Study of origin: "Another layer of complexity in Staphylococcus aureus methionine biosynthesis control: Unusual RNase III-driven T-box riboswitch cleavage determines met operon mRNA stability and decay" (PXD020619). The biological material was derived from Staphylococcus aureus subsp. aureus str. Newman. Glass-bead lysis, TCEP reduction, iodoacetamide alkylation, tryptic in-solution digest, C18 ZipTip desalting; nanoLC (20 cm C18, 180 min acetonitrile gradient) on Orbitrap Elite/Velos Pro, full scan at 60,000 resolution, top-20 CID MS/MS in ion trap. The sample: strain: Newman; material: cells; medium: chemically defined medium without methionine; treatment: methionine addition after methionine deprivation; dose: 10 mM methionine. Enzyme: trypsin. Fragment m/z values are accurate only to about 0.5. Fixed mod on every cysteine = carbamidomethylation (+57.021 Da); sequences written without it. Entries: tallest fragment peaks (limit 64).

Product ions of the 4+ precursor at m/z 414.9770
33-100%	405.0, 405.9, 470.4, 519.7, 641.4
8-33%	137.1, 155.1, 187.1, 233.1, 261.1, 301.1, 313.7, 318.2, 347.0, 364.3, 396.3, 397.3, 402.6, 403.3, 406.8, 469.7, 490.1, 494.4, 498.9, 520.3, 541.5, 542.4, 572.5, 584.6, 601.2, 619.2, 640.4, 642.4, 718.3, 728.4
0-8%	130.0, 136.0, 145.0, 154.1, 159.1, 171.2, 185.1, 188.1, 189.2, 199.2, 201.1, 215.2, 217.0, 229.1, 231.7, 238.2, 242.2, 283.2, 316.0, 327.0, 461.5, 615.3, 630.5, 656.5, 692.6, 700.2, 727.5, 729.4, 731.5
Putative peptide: SGEESEVLVADK[Label:13C(6)15N(2)]NK[Label:13C(6)15N(2)]K[Label:13C(6)15N(2)] 99%
Elemental formula: C50[13C]18H117N13[15N]6O27
Theoretical neutral mass: 1655.8792 Da
Explained intensity: 43%
Order taken from the database: S1-G2, L8-V9, N13-K14
Annotation: {"155.1": "y1", "405.0": "y3", "541.5": "y4", "656.5": "y5", "727.5": "y6", "364.3": "y6(2+)", "470.4": "y8(2+)", "519.7": "y9(2+)", "584.6": "y10(2+)", "692.6": "y12(2+)", "145.0": "b2", "403.3": "b4", "490.1": "b5", "619.2": "b6", "718.3": "b7", "137.1": "y1-H2O", "601.2": "b6-H2O"}